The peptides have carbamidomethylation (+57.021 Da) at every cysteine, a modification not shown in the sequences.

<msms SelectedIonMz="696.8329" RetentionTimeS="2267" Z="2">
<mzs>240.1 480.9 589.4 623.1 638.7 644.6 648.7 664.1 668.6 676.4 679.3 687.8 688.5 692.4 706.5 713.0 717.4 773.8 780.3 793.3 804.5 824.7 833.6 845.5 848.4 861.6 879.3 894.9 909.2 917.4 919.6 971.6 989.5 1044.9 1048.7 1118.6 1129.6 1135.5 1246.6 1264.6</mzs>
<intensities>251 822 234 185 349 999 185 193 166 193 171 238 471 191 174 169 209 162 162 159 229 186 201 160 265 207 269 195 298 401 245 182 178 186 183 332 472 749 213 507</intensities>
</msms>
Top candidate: KESEAMQWQQK
How sure: high
Modifications: none
Monoisotopic mass: 1391.6503 Da
Intensity explained: 34%
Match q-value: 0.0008
Measured neutral mass: 1391.651 Da
Order not shown by the fragments: W8-Q9
What each peak is: 240.1 b_2-H2O; 589.4 y_4; 676.4 b_6; 687.8 p-H2O++; 717.4 y_5; 804.5 b_7; 848.4 y_6; 919.6 y_7; 1048.7 y_8; 1118.6 b_9; 1135.5 y_9; 1246.6 b_10; 1264.6 y_10

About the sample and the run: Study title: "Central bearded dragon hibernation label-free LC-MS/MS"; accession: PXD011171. The sample derives from Pogona vitticeps. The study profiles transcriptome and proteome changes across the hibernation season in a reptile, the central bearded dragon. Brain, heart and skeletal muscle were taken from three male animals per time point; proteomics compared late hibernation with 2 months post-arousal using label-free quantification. For digestion, trypsin was used. The peptides were measured on Orbitrap Fusion Lumos. Fragment masses are of low resolution, good to about 0.5 m/z.